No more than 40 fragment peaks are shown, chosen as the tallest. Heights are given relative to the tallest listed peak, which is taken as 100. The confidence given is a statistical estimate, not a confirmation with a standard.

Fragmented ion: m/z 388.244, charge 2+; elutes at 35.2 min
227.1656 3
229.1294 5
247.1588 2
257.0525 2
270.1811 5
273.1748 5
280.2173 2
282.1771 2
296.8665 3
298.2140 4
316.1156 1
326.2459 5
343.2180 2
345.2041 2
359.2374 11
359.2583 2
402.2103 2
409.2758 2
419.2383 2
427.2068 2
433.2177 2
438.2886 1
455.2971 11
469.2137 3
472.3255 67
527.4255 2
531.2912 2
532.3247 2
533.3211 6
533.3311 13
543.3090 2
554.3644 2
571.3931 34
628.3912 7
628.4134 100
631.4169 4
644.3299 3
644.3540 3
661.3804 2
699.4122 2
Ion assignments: 359.24 [y3], 472.33 [y4], 571.39 [y5], 628.41 [y6], 229.13 [y2-NH3], 455.30 [y4-NH3], 554.36 [y5-NH3], 270.18 [internal GVL], 298.21 [internal LLA], 326.25 [internal VLL]
Peptide: FGVLLAR
Match probability: 95%
Next best: n/a
Modifications: none; Elemental formula: C37H62N10O8; Calculated monoisotopic mass: 774.4752 Da; Share of listed intensity explained: 74%; Backbone bonds with an ion: 4 of 6; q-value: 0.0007; From protein: Two-component response regulator cenR (cenR, A0A0H3CEJ4); Species: Caulobacter vibrioides; Observed mass: 774.473 Da; Order not shown by the fragments: L5-R7

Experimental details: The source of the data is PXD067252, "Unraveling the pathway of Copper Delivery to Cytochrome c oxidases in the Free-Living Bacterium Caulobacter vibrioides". The sample was taken from Caulobacter vibrioides NA1000. The sample: strain: NA1000; material: whole cells. Digestion of the proteins employed trypsin. Data acquired on timsTOF Pro.